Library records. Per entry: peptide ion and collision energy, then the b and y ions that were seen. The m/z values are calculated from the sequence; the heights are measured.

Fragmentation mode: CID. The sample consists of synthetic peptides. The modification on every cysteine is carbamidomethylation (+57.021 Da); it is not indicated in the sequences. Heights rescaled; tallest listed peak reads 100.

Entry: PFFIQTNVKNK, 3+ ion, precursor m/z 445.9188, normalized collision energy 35
-----
131.08=1 [y2++]
147.11=1 [y1]
195.13=1 [y3++]
244.66=1 [y4++]
245.13=15 [b2]
261.16=10 [y2]
301.68=1 [y5++]
352.21=5 [y6++]
389.25=6 [y3]
392.20=6 [b3]
416.24=5 [y7++]
472.78=6 [y8++]
488.32=5 [y4]
505.28=5 [b4]
538.30=5 [b9++]
546.31=100 [y9++]
595.32=1 [b10++]
602.36=6 [y5]
619.85=48 [y10++]
633.34=5 [b5]
703.41=7 [y6]
734.39=1 [b6]
831.47=4 [y7]
848.43=1 [b7]
944.55=1 [y8]
947.50=1 [b8]
1075.59=1 [b9]
1091.62=1 [y9]
-----

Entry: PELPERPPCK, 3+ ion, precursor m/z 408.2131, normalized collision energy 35
-----
147.11=4 [y1]
154.08=1 [y2++]
227.10=46 [b2]
251.13=2 [y4++]
307.14=2 [y2]
329.18=12 [y5++]
340.19=21 [b3]
361.70=18 [b6++]
393.70=2 [y6++]
404.20=1 [y3]
437.24=1 [b4]
442.23=100 [y7++]
458.75=2 [b8++]
498.77=84 [y8++]
501.25=15 [y4]
538.76=12 [b9++]
563.29=35 [y9++]
566.28=3 [b5]
657.35=5 [y5]
722.38=1 [b6]
786.39=3 [y6]
819.44=1 [b7]
883.45=9 [y7]
996.53=1 [y8]
-----

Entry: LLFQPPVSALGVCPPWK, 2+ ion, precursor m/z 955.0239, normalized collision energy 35
-----
333.19=1 [y2]
374.24=3 [b3]
430.24=1 [y3]
502.30=16 [b4]
514.27=1 [y9++]
527.30=18 [y4]
599.36=3 [b5]
607.32=1 [y11++]
655.85=1 [y12++]
687.33=21 [y5]
696.41=1 [b6]
704.38=100 [y13++]
768.41=10 [y14++]
786.40=3 [y6]
795.48=6 [b7]
841.94=18 [y15++]
843.42=18 [y7]
882.51=5 [b8]
1027.54=6 [y9]
1066.63=6 [b10]
1114.57=9 [y10]
1123.65=3 [b11]
1213.64=1 [y11]
1222.72=14 [b12]
1310.69=10 [y12]
1382.75=14 [b13]
1407.75=91 [y13]
1479.80=1 [b14]
1535.80=2 [y14]
1682.87=1 [y15]
1762.93=1 [b16]
-----